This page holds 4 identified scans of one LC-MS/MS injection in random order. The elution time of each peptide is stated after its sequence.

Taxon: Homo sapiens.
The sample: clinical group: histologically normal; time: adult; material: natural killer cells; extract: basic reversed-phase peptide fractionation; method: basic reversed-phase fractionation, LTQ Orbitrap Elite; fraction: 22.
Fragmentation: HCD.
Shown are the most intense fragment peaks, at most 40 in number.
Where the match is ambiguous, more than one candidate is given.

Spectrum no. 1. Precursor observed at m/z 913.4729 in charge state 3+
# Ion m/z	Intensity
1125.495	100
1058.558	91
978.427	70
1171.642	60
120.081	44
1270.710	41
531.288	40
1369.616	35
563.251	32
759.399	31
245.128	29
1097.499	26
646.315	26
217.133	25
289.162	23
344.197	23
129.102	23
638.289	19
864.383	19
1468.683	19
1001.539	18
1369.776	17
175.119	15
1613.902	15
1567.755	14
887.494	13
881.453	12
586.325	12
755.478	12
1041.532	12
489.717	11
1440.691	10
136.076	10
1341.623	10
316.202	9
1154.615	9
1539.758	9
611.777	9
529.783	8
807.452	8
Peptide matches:
- (pyro)-QASPRDPENFPFVVLGNKIDLENR, probability 99%
Peak assignments:
  1125.495 b10
  1058.558 y9
  978.427 b9
  1171.642 y10
  120.081 F immonium
  1270.710 y11
  531.288 y4
  1369.616 b12
  563.251 b10 2+
  759.399 y6
  245.128 FP internal
  1097.499 a10
  646.315 y5
  217.133 FP-CO internal
  289.162 y2
  344.197 PFV internal
  638.289 b6
  864.383 b8
  1468.683 b13
  1001.539 y8
  1369.776 y12
  175.119 y1
  1613.902 y14
  1567.755 b14
  887.494 y7
  586.325 y10 2+
  1041.532 y9-NH3
  489.717 b9 2+
  1440.691 a13
  1341.623 a12
  1154.615 y10-NH3
  1539.758 a14
  611.777 b11 2+
  529.783 y9 2+
  807.452 y14 2+
Elution time: 68.9 minutes

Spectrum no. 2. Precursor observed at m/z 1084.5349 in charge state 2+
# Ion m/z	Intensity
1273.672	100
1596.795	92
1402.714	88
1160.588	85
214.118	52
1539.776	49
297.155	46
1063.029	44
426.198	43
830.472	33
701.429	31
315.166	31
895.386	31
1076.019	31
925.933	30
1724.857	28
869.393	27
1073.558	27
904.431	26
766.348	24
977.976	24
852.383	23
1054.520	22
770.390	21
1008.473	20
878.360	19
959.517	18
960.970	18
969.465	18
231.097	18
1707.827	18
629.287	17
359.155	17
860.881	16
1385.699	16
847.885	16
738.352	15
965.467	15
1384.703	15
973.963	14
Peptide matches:
- (carb)-AVTEQGHELSNEERNLLSV, probability 99%
Peak assignments:
  1273.672 y11
  1596.795 y14
  1402.714 y12
  1160.588 y10
  214.118 b2
  1539.776 y13
  297.155 b3-H2O
  426.198 b4-H2O
  830.472 y7
  701.429 y6
  315.166 b3
  895.386 b8
  1076.019 precursor-NH3 2+
  925.933 b16 2+
  1724.857 y15
  869.393 b15 2+
  1073.558 y9
  766.348 b7
  977.976 y17 2+
  770.390 y13 2+
  1008.473 b9
  878.360 b8-NH3
  959.517 y8
  969.465 y17-NH3 2+
  231.097 TE internal
  1707.827 y15-NH3
  629.287 b6
  359.155 TEQ internal
  860.881 b15-NH3 2+
  1385.699 y12-NH3
  738.352 a7
  1384.703 y12-H2O
  973.963 b17-NH3 2+
Elution time: 58.7 minutes

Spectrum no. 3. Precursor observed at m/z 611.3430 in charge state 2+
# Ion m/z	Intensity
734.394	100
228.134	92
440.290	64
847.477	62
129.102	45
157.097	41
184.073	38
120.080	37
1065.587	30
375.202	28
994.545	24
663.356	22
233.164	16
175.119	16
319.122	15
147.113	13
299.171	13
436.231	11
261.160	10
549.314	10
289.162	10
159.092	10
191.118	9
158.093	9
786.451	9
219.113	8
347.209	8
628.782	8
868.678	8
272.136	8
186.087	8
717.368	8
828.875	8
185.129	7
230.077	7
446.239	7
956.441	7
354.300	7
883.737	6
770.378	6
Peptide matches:
- (carb)-LAFIANLFNR, probability 99%
Peak assignments:
  734.394 y6
  228.134 b2
  847.477 y7
  129.102 a1
  157.097 b1
  120.080 F immonium
  1065.587 y9
  375.202 b3
  994.545 y8
  663.356 y5
  233.164 FI-CO internal
  175.119 y1
  299.171 IAN internal
  436.231 y3
  261.160 FI internal
  549.314 y4
  289.162 y2
  191.118 AF-CO internal
  158.093 y1-NH3
  786.451 b7
  219.113 AF internal
  347.209 a3
  272.136 y2-NH3
  186.087 AN internal
  717.368 y6-NH3
  185.129 IA internal
  446.239 FIAN internal
Elution time: 79.1 minutes

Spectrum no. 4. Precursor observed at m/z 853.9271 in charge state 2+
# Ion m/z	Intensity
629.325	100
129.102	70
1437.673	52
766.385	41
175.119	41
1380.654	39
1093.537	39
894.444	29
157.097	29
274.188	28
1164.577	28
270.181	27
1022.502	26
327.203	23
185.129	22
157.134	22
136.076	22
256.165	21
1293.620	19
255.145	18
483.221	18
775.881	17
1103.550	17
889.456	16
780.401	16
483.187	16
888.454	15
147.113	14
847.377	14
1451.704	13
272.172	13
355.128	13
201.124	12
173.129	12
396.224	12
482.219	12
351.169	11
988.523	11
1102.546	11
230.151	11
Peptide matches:
- (carb)-ILGSEAAQQHPEEVR, probability 99%
Peak assignments:
  629.325 y5
  129.102 a1
  1437.673 y13
  766.385 y6
  175.119 y1
  1380.654 y12
  1093.537 y9
  894.444 y7
  157.097 b1
  274.188 y2
  1164.577 y10
  270.181 b2
  1022.502 y8
  327.203 b3
  1293.620 y11
  775.881 y14 2+
  396.224 b4-H2O
Elution time: 35.7 minutes